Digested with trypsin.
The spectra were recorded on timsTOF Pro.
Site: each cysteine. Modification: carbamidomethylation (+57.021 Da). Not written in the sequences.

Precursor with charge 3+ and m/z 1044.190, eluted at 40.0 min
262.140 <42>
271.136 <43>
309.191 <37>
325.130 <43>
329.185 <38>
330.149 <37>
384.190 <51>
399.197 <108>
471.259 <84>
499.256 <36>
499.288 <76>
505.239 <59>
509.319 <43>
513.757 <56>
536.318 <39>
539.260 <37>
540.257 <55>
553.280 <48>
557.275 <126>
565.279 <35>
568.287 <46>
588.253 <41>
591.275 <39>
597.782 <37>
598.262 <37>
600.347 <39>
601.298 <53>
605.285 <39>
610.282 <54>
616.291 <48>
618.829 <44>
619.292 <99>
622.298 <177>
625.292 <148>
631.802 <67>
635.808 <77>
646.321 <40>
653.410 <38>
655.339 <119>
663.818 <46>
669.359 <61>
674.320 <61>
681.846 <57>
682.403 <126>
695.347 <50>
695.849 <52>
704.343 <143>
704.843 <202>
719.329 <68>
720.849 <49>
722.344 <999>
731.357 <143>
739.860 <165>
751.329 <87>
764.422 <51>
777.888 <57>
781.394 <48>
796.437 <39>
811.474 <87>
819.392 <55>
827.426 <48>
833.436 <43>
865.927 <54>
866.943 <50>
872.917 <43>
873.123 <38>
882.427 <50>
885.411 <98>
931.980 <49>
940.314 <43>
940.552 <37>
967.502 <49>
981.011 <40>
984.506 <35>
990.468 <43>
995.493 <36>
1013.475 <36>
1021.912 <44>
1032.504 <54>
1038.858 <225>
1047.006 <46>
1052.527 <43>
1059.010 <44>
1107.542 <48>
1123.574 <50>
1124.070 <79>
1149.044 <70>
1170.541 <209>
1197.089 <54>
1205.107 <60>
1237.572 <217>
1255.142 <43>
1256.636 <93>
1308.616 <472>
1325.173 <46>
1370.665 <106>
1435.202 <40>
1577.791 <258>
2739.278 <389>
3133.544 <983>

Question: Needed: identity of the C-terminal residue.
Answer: Lysine, i.e. K.

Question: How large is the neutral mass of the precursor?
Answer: 3129.548 Da, the result of (m/z minus 1.00728) times 3.

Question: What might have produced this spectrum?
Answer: GIDGAAHEGSLATGAVAVLGGGVGDIYPPEHDK, 0.99

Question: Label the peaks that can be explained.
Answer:
* 722.344 = y6
* 1308.616 = b15
* 1577.791 = b18
* 1237.572 = b14
* 1170.541 = y10
* 704.843 = b16²⁺ iso1
* 622.298 = b7
* 739.860 = b17²⁺
* 625.292 = y5
* 704.343 = b16²⁺
* 399.197 = y3
* 619.292 = b14²⁺
* 885.411 = y7
* 751.329 = b8
* 471.259 = IYPP internal
* 1124.070 = b26²⁺ iso1
* 1205.107 = b27²⁺
* 540.257 = b12²⁺
* 610.282 = b14-H2O²⁺
* 695.849 = b16-H2O²⁺ iso1
* 695.347 = b16-H2O²⁺
* 1123.574 = b26²⁺
* 720.849 = y14²⁺
* 967.502 = y20-NH3²⁺
* 663.818 = y12²⁺
* 1255.142 = y26²⁺
* 990.468 = b11-H2O
* 262.140 = y2
* 981.011 = b23²⁺
* 1435.202 = b31²⁺

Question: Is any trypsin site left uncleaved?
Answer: Count: 0.